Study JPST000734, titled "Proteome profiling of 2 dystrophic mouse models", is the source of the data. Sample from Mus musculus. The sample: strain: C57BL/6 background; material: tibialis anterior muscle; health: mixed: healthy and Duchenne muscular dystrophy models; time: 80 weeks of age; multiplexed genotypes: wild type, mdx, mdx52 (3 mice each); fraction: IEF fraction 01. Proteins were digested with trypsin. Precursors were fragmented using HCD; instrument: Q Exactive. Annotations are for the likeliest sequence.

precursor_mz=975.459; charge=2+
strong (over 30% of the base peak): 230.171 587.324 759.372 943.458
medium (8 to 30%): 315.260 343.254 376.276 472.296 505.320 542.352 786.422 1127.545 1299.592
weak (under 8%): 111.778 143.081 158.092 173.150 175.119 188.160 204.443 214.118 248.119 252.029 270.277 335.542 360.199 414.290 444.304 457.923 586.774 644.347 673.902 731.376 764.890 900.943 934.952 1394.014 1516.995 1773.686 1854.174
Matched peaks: 175.12 is y1 +R; 360.20 is y4 +AGG; 786.42 is y10; 343.25 is b1 +[TMT6plex]-L; 472.30 is b2 +E; 587.32 is b3 +D; 644.35 is b4 +G; 759.37 is b5 +D; 158.09 is y1-NH3; 1127.55 is y13-CH4SO; 1299.59 is y15-CH4SO; 315.26 is a1; 444.30 is a2; 731.38 is a5; 943.46 is precursor-CH4SO++; 214.12 is internal-AAA; 230.17 is whole tag
Candidate peptides:
1) [TMT6plex]-LEDGDM[Oxidation]EEAAAAAAAGGR	high, 90%
Molecular formula: C75[13C]4H129N22[15N]O32S | Share of listed intensity explained: 74% | Bond coverage: 8 of 17 | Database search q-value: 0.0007 | Protein match: FH1/FH2 domain-containing protein 1 (Fhod1, Q6P9Q4) | Location: 336-353 | Observed mass: 1948.903 Da | Order not shown by the fragments: M6-E8, A15-G17